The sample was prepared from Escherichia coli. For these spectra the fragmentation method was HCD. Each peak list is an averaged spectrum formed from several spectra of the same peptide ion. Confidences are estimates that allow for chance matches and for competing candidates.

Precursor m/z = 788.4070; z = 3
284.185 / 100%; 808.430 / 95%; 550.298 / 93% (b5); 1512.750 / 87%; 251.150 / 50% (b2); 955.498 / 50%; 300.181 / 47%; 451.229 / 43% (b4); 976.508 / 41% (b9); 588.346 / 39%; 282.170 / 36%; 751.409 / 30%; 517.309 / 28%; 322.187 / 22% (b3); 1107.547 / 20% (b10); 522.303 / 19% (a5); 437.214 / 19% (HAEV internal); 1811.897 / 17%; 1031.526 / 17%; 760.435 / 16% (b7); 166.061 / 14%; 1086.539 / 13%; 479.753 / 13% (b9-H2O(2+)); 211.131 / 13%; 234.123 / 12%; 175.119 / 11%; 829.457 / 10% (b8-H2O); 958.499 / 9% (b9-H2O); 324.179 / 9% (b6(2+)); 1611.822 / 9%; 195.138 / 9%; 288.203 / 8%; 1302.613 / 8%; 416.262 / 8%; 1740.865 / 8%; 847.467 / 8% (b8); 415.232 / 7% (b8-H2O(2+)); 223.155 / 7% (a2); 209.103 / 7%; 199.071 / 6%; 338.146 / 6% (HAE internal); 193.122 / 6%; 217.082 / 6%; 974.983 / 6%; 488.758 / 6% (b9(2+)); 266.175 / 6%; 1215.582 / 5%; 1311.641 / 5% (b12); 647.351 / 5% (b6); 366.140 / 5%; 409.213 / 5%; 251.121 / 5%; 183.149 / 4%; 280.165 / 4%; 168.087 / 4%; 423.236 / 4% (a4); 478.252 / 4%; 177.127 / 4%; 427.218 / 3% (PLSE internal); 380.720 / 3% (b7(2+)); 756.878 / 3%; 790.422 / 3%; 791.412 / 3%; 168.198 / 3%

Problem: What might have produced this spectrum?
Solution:
* IHAEVPLSEMFGYATQLRSLT (99%)

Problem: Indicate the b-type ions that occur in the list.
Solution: b2, b3, b4, b5, b6, b7, b8, b9, b10 and b12.

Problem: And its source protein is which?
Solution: Elongation factor G (fusA, P0A6M8), residues 654 to 674.

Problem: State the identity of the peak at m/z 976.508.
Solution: The peak at m/z 976.508 comes from b9, that is, the first 9 residues (IHAEVPLSE), charge 1+.